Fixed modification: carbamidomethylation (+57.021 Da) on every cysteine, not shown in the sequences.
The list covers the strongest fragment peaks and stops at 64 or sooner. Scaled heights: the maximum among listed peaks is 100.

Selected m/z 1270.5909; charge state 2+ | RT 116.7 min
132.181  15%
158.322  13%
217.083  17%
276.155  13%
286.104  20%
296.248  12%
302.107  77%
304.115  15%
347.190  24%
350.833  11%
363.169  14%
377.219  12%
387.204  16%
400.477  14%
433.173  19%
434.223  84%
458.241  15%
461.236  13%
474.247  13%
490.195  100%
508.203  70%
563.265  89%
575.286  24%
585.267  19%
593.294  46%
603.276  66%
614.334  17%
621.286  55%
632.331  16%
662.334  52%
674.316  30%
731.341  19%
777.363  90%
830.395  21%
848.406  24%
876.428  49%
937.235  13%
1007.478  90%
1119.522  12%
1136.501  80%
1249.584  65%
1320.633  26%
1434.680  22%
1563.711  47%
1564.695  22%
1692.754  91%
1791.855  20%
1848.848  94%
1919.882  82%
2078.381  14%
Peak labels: {"276.155": "y2 +EK", "347.190": "y3 +A", "434.223": "y4 +S", "563.265": "y5 +E", "662.334": "y6 +V", "777.363": "y7 +D", "876.428": "y8 +V", "1007.478": "y9 +M", "1136.501": "y10 +E", "1249.584": "y11 +L", "1320.633": "y12 +A", "1434.680": "y13 +N", "1563.711": "y14 +E", "1692.754": "y15 +E", "1791.855": "y16 +V", "1848.848": "y17 +G", "1919.882": "y18 +A", "217.083": "b2 +SE", "304.115": "b3 +S", "508.203": "b5 +FG", "621.286": "b6 +I", "848.406": "b9 +AGV", "286.104": "b3-H2O", "433.173": "b4-H2O", "490.195": "b5-H2O", "603.276": "b6-H2O", "674.316": "b7-H2O", "731.341": "b8-H2O", "830.395": "b9-H2O", "593.294": "a6"}
Best candidate: SESFGIAGVEENALEMVDVESAEK
Conf.: very high
Molecular formula: C107H170N26O43S | Monoisotopic mass: 2539.1636 Da | Precursor error: +1.4 ppm | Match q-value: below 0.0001 | Source protein: FAD-dependent oxidoreductase (BSQ49_11245, A0A3Q8CZB4) | Position in protein: 108-131 | Organism: Liquorilactobacillus hordei | Measured neutral mass: 2539.167 Da

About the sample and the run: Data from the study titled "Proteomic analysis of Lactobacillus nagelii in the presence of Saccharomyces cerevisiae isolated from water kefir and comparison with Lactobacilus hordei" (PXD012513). Conditions of this sample: organism: Liquorilactobacillus hordei; strain: TMW 1.1822; material: whole culture cells; treatment: none (single culture); time: 10 hour; medium: water kefir medium. Proteins were subjected to digestion with trypsin. Fragmentation by HCD; spectra measured on Q Exactive HF.